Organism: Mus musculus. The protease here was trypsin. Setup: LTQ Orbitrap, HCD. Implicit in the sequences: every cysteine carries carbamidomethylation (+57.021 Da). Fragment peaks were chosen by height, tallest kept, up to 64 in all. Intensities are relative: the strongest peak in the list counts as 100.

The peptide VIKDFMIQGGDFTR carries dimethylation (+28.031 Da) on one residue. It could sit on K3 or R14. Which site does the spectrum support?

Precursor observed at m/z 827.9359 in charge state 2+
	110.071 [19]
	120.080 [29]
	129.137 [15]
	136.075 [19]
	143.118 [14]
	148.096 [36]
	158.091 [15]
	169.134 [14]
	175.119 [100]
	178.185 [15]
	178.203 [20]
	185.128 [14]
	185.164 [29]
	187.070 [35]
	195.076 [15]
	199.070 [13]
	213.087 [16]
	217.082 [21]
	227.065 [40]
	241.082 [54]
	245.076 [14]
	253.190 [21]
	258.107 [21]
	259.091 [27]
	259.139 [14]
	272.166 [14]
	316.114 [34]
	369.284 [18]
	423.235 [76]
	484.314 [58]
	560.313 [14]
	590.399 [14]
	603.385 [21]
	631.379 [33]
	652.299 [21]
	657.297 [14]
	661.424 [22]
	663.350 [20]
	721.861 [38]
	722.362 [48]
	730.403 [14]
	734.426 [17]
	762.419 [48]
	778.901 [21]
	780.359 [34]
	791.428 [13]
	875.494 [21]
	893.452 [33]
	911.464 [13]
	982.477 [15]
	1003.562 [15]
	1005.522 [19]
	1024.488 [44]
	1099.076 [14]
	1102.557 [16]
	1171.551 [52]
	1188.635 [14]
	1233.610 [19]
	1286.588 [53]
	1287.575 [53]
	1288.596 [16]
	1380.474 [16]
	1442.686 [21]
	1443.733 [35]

K3 carries the modification: VIK[Dimethyl]DFMIQGGDFTR. Judged by y1 at 175.119, y3 at 423.235 and b4 at 484.314, the fit is to K3 and not to R14.

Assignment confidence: probable, 90%
Annotated peaks: 120.080 (imm(F)), 158.091 (y1-NH3), 175.119 (y1), 185.164 (a2), 259.139 (y2-NH3), 369.284 (b3), 423.235 (y3), 484.314 (b4), 603.385 (a5), 631.379 (b5), 652.299 (y6), 721.861 (y12++), 722.362 (y12++ iso1), 734.426 (a6), 762.419 (b6), 780.359 (y7), 875.494 (b7), 893.452 (y8), 1003.562 (b8), 1024.488 (y9), 1171.551 (y10), 1286.588 (y11), 1442.686 (y12)